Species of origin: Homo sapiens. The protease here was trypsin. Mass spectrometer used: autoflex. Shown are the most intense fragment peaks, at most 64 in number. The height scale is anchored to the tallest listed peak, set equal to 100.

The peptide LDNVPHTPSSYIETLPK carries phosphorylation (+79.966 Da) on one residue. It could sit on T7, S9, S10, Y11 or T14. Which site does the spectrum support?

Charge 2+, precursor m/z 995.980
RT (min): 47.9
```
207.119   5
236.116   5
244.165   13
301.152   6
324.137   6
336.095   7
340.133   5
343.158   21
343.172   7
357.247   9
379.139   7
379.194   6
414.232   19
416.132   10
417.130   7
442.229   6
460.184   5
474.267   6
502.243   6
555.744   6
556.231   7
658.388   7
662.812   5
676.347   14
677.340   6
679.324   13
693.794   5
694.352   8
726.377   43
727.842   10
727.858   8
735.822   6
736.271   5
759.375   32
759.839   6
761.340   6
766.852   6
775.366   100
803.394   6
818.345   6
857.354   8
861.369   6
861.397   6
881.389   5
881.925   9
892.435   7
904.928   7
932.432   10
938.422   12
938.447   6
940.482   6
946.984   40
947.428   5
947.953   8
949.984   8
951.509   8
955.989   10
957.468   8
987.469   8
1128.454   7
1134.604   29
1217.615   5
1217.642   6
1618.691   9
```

The modification lies on T7, hence LDNVPHT[+79.9663]PSSYIETLPK. A fit to b7 at 857.354 and y10 at 1134.604 is obtained with T7 and not with S9. There is a fit between b7 at 857.354 and y10 at 1134.604 and T7, and none between b7 at 857.354 and y10 at 1134.604 and S10. When tested against b7 at 857.354, b10 at 1128.454 and y10 at 1134.604, the placement at T7 holds and the placement at Y11 does not.

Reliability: very high, 99%
Ion assignments:
mz,ion
775.366,y13^2
726.377,y13-98^2
946.984,parent-98^2
759.375,b7-98
1134.604,y10
343.158,b3
414.232,a4
676.347,b6
244.165,y2
416.132,int(PHT[+79.9663])
357.247,y3
881.925,y15^2
987.469,parent-17^2
857.354,b7
1128.454,b10
556.231,b10-17^2
442.229,b4
1217.642,y11-98
766.852,y13-17^2
693.794,b12-18^2